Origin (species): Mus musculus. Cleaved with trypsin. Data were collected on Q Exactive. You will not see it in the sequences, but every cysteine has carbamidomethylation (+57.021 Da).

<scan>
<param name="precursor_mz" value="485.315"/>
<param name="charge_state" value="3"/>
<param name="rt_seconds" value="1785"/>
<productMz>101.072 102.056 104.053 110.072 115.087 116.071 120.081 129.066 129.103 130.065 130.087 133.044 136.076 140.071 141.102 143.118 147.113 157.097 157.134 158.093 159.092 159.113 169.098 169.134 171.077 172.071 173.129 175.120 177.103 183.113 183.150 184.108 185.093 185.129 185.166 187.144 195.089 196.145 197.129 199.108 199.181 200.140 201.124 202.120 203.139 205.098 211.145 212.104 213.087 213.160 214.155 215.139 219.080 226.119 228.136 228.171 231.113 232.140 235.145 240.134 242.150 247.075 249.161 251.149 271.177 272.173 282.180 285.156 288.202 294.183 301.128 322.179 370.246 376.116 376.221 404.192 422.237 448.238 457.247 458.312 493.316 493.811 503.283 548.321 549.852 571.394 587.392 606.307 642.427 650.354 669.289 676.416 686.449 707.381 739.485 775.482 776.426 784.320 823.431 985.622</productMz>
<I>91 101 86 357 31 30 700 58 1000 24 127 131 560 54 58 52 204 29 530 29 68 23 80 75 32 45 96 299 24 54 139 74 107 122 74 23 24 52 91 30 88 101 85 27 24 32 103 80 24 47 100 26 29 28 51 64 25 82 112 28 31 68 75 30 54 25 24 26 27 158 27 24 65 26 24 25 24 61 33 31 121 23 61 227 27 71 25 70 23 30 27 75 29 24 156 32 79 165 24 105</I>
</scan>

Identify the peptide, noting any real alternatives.
VKQLPLVKPYLR (confidence 99%)

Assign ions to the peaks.
imm. Q (101.072); imm. Y (136.076); y1-NH3 (158.093); y1 (175.120); b2-NH3 (211.145); b2 (228.171); y2-NH3 (271.177); y2 (288.202); y8 2+ (493.316); y4 (548.321); y9 2+ (549.852); y5 (676.416); y6 (775.482); y8 (985.622)